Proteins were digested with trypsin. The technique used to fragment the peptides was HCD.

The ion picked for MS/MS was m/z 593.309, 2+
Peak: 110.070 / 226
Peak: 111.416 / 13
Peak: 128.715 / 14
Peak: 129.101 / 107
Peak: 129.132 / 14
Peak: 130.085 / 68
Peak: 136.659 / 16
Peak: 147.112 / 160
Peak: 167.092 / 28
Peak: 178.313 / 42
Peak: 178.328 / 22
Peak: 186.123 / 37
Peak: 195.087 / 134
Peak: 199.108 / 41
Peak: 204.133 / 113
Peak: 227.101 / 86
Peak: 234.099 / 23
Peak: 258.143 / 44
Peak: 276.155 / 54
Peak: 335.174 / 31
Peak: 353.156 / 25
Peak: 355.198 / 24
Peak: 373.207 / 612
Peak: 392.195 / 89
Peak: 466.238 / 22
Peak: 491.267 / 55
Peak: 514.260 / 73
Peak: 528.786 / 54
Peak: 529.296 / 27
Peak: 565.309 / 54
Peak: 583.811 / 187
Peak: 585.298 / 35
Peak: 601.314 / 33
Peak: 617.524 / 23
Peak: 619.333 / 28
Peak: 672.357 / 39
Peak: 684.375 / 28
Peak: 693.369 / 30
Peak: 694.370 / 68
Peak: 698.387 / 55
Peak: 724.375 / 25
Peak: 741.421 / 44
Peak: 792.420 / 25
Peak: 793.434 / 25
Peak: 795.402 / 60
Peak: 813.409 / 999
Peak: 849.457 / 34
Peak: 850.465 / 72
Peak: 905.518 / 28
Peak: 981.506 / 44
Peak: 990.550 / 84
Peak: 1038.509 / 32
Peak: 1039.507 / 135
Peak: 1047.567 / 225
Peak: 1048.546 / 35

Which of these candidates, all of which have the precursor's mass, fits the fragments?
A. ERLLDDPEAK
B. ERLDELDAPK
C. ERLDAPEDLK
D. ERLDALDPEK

Candidate D.

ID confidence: 0.99
Fragment annotation:
147.112  y1
276.155  y2
373.207  y3
601.314  y5
672.357  y6
528.786  y9++
514.260  b4
585.298  b5
698.387  b6
813.409  b7
1039.507  b9
129.101  y1-H2O
130.085  y1-NH3
258.143  y2-H2O
355.198  y3-H2O
795.402  b7-H2O
199.108  internal-PE-CO
227.101  internal-PE